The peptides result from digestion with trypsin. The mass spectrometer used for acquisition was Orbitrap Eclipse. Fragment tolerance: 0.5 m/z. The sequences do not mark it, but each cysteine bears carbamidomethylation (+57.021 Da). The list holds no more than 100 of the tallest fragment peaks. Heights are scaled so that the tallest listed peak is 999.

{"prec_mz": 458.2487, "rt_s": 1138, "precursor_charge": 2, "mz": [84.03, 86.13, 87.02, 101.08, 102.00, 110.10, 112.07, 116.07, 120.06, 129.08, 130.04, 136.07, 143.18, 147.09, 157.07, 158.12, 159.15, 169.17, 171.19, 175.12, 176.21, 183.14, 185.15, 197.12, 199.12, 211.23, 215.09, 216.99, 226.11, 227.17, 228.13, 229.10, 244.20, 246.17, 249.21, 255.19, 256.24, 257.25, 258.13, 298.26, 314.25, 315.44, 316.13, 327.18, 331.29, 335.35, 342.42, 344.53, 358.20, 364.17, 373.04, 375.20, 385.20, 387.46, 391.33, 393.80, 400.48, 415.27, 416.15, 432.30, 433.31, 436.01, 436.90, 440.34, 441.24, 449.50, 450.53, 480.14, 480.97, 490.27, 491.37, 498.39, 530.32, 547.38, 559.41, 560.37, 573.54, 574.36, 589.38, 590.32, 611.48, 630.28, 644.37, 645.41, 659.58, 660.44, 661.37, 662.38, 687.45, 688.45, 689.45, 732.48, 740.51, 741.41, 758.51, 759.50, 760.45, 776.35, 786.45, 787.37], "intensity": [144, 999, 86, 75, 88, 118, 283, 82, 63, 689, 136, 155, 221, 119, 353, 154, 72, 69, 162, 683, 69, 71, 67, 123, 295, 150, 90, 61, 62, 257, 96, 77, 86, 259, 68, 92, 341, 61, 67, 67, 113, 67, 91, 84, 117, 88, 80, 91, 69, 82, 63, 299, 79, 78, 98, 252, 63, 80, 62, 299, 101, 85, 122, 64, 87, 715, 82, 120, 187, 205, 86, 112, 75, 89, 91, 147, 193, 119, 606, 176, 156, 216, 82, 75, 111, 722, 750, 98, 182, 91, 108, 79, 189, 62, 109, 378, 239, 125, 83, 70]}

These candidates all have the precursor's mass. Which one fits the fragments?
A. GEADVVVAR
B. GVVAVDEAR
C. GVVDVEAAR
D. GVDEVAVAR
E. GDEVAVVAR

B; GVVAVDEAR.

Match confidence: confident, 99%
Fragment annotation: y6 = 660.44; p-18^2 = 449.50; a2 = 129.08; y1 = 175.12; y5 = 589.38; y7 = 759.50; b2 = 157.07; b3 = 256.24; y3 = 375.20; y2 = 246.17; y7 13C = 760.45; y4 = 490.27; y5 13C = 590.32; y4 13C = 491.37; b4 = 327.18; y3-17 = 358.20